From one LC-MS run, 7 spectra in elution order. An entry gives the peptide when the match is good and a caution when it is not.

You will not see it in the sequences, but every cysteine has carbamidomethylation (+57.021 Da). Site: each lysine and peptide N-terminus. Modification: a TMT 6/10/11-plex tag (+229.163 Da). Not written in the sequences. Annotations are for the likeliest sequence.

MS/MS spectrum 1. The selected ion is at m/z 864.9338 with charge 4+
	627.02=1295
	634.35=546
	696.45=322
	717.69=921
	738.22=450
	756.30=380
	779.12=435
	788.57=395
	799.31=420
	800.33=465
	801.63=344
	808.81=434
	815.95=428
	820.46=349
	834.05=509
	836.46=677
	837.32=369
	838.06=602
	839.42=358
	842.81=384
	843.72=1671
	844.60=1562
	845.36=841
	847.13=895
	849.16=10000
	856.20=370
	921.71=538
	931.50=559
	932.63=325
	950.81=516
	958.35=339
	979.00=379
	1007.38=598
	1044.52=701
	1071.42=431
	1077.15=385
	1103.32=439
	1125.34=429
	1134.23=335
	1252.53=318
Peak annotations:
y13^2	627.02
y21^3	717.69
b4	634.35
b7 +PSI	931.50
b8 +L	1044.52
y17-H2O^2	849.16
b7 M+1	932.63
Proposed peptide: SFVAPSILFDHNNAVM(+15.99)TDGLEAPGAGDRPGR
Confidence in the match: very likely, 85%
Alternatives: anything else (long shot, 15%)
Error: -1.0 ppm; Intensity explained: 45%; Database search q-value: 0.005; Measured neutral mass: 3455.706 Da; Specificity: one end was not made by the enzyme

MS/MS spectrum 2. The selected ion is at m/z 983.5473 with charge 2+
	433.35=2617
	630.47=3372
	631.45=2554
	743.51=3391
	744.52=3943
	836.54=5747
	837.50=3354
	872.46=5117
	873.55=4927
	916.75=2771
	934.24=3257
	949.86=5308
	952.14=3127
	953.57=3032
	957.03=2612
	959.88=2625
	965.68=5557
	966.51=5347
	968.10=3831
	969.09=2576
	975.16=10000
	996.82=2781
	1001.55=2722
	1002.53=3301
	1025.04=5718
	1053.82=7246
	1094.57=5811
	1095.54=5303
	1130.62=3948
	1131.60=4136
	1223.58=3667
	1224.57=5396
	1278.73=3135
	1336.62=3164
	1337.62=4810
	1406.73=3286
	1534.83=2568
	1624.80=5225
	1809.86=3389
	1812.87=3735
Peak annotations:
y2 +GK	433.35
y5 +FQQ	836.54
y6 +Q(+0.98)	965.68
y7 +E	1094.57
y8 +E	1223.58
y9 +L	1336.62
b4	630.47
b5 +L	743.51
b6 +E	872.46
b7 +E	1001.55
b8 +Q(+0.98)	1130.62
y5 M+1	837.50
Proposed peptide: ISSLLEEQ(+0.98)FQQGK
Confidence in the match: very likely, 95%
Error: -1.2 ppm; Intensity explained: 29%; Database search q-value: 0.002; Measured neutral mass: 1965.080 Da

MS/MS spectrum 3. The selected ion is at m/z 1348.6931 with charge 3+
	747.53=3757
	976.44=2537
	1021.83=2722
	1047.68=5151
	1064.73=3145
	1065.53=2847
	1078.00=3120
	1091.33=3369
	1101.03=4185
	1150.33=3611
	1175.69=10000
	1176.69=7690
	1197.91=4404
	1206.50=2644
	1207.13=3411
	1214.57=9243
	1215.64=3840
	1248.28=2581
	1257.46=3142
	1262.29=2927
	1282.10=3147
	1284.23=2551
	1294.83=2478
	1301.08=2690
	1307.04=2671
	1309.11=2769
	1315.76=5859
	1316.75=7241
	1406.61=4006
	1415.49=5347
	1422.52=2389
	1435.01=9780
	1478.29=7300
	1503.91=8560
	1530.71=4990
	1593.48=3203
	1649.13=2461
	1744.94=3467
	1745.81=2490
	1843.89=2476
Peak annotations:
y10	1214.57
y11 +T	1315.76
y13 +SQ	1530.71
y15 +LT	1744.94
y22^2	1309.11
y25^2 +PGP	1435.01
y29^2	1649.13
b4	747.53
b7 +TQA	1047.68
b8 +Q	1175.69
b15^2	1021.83
b17^2 +SA	1101.03
b18^2 +V	1150.33
b19^2 +L	1207.13
b20^2 +T	1257.46
b21^2 +S	1301.08
b23^2 +QT	1415.49
b20-H2O^2	1248.28
y16 or y32^2	1843.89
b8 M+1	1176.69
y10 M+1	1215.64
y15 M+1	1745.81
Proposed peptide: QYLLTQAQPGPWEYHSAVLTSQTPEEICANIIR selected as M+1
Confidence in the match: likely, 65%
Alternatives: QYLLTQAQ(+0.98)PGPWEYHSAVLTSQTPEEICANIIR (long shot, 30%)
The 1 Da shift has two readings: isotope or deamidation.
Measured neutral mass: 4043.057 Da (M+1 peak)

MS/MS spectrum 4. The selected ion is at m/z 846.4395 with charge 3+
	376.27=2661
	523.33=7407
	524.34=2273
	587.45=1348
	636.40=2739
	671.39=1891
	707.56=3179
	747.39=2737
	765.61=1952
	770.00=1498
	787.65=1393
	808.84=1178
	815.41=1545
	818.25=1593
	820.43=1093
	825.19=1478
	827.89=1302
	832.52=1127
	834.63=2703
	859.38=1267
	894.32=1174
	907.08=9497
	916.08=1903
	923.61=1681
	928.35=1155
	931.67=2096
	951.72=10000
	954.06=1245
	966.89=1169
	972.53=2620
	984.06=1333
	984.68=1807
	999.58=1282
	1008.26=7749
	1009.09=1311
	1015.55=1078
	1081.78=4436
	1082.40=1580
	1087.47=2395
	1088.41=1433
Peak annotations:
y1 +K	376.27
y2 +F	523.33
y3 +L	636.40
y4 +A	707.56
y5 +I	820.43
b7	972.53
b8 +D	1087.47
b12^2	765.61
b13^2 +S	808.84
b15^2 +TI	916.08
b16^2 +A	951.72
b17^2 +L	1008.26
b18^2 +F	1081.78
b15-H2O^2	907.08
b6 or b14^2	859.38
y2 M+1	524.34
b8 M+1	1088.41
Proposed peptide: DDN(+0.98)GNILDPDETSTIALFK
Confidence in the match: likely, 75%
Alternatives: DDNGN(+0.98)ILDPDETSTIALFK (long shot, 15%)
The fragments leave the site open.
Measured neutral mass: 2536.297 Da

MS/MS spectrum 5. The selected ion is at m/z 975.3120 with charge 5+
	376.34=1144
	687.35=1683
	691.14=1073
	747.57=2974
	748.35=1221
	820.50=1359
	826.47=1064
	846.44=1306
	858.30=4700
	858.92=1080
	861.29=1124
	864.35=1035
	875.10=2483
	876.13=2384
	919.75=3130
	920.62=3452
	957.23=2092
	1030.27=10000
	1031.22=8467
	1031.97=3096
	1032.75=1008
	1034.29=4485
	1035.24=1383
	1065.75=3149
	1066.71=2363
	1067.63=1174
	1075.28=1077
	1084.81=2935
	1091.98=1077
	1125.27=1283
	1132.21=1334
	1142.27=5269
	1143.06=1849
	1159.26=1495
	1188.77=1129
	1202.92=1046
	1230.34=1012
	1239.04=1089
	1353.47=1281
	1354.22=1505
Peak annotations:
y1 +K	376.34
y4 +EEL	747.57
y5 +N	861.29
y15^2	957.23
y18^2 +PAS	1084.81
y19^2 +D	1142.27
b12^2	919.75
b14^2 +DL	1034.29
b16^2 +PV	1132.21
b18^2 +IT	1239.04
b20^2 +ID	1353.47
y8 or b17^2	1188.77
Proposed peptide: IGSDPLAY(+79.97)EPKEDLPVITIDPASPQSPESVDLVNEELK
Confidence in the match: long shot, 35%
Alternatives: IGS(+79.97)DPLAYEPKEDLPVITIDPASPQSPESVDLVNEELK (long shot, 25%); IGSDPLAYEPKEDLPVITIDPAS(+79.97)PQSPESVDLVNEELK (long shot, 10%); IGSDPLAYEPKEDLPVITIDPASPQS(+79.97)PESVDLVNEELK (long shot, 5%); anything else (long shot, 25%)
The fragments leave the site open.
Measured neutral mass: 4871.524 Da

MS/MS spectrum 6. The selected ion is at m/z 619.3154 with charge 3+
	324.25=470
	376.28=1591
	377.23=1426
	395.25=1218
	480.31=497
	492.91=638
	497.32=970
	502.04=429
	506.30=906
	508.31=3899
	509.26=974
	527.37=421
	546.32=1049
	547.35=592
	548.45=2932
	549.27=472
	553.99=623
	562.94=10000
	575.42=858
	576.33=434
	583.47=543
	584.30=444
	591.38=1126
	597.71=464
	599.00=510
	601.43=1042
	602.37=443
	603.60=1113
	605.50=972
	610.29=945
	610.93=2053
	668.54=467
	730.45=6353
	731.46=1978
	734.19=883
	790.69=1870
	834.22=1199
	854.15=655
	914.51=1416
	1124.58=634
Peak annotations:
b8^2	502.04
b9^2 +F	575.42
b10^2 +A	610.93
b11^2 +D	668.54
b12^2 +M	734.19
b13^2 +L	790.69
b14^2 +S	834.22
b8-H2O^2	492.91
Proposed peptide: AGTLSITEFADMLSGN
Confidence in the match: toss-up, 60%
Alternatives: anything else (toss-up, 40%)
Measured neutral mass: 1854.924 Da

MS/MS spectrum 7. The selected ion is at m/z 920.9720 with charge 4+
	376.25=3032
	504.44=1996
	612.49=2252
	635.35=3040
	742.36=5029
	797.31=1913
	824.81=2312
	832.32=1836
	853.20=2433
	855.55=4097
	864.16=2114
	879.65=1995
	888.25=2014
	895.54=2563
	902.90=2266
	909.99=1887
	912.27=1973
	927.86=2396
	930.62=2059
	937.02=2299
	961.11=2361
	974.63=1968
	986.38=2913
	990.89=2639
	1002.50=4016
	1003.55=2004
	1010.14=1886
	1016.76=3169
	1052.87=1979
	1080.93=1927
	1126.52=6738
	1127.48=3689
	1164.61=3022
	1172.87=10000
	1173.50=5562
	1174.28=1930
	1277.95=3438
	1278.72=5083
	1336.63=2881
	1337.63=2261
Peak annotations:
y1 +K	376.25
y2 +Q	504.44
y3 +M	635.35
y13^2	895.54
y19^2	1172.87
y21^2 +PL	1277.95
b8	1126.52
b9^2 +P	612.49
b10 +L	1336.63
b14^2	832.32
b15^2 +L	888.25
b17^2 +DQ	1010.14
b15-H2O^2	879.65
b16-H2O^2	937.02
b8 M+1	1127.48
b10 M+1	1337.63
Proposed peptide: M(+15.99)YPTDDSAPLPAGTLDQPLFEVIQEAMQK selected as M+1
Confidence in the match: very likely, 85%
Alternatives: anything else (long shot, 15%)
Intensity explained: 44%; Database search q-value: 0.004; Measured neutral mass: 3679.859 Da (M+1 peak)

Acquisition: The sample is from Homo sapiens. Conditions of this sample: fraction: 17. Enzyme used for proteolysis: trypsin. Acquired on Orbitrap Fusion Lumos with CID. Fragment m/z values are accurate only to about 0.5.